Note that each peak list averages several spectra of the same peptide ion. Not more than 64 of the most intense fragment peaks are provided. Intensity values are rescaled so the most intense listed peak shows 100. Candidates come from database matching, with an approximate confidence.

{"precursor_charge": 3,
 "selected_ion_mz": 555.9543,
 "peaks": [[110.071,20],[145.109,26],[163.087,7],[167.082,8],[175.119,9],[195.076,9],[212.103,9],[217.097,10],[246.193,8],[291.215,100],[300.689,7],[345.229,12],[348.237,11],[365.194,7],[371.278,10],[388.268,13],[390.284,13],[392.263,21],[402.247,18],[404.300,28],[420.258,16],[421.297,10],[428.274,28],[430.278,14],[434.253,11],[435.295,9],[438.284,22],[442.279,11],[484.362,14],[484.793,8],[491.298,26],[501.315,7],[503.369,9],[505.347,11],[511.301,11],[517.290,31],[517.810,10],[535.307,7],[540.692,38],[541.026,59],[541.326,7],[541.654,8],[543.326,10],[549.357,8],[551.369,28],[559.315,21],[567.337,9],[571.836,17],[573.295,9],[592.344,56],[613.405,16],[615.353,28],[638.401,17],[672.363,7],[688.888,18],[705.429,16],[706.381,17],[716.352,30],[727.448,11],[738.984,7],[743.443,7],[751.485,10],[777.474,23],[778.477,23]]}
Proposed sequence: [iTRAQ4plex]-SPLC[Carbamidomethyl]NPFFMHK[iTRAQ4plex] (high, 99%)
Modified residues: an iTRAQ 4-plex tag on the N-terminus, carbamidomethylation on C4 and an iTRAQ 4-plex tag on K11
Formula: C71[13C]6H116N18[15N]2O17S2
Bond coverage: 6 of 10
Fragment matches: 291.215: y1 +K[iTRAQ4plex]; 428.274: y2 +H; 559.315: y3 +M; 706.381: y4 +F; 442.279: b3 +[iTRAQ4plex]-SPL; 716.352: b5 +C[Carbamidomethyl]N; 110.071: imm H; 145.109: whole tag

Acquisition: Material from Plasmodium falciparum was analysed. The spectra were recorded with HCD fragmentation.